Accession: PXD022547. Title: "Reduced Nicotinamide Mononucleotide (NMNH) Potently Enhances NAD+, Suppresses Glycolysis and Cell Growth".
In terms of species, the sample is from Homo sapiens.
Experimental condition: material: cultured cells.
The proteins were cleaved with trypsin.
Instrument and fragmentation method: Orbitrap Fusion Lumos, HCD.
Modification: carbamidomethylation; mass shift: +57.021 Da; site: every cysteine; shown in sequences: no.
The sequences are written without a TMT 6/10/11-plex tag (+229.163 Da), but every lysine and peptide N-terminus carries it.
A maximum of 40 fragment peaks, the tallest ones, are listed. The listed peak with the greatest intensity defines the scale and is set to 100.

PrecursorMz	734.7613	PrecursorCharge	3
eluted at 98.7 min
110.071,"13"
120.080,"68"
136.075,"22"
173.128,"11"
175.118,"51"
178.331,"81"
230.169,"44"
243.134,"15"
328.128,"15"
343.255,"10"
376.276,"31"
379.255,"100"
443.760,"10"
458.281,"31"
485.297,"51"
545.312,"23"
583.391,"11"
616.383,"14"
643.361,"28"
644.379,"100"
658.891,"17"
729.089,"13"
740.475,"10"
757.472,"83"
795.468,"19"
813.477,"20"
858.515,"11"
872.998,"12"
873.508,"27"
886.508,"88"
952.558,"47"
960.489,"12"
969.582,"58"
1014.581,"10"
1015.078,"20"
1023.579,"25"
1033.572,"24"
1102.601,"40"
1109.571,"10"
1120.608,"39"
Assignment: LDSVIEFSIPDSLLIRR, 99%
Bonds covered: 11 of 16
Organism: Homo sapiens
Neutral mass: 2201.262 Da
Order not fixed by the main ion series: P10-D11, S12-R16
Peak labels: 120.080 imm F, 175.118 y1, 230.169 tag ion, 243.134 internal IE, 343.255 b1, 379.255 y6 2+, 458.281 b2, 485.297 y8 2+, 545.312 b3, 616.383 a4, 644.379 b4, 658.891 y11 2+, 729.089 p-NH3 3+, 740.475 y6-NH3, 757.472 b5, 858.515 a6, 872.998 y15 2+, 886.508 b6, 952.558 y8-NH3, 969.582 y8, 1014.581 b16 2+, 1015.078 b16 2+ 13C, 1033.572 b7, 1102.601 b8-H2O, 1120.608 b8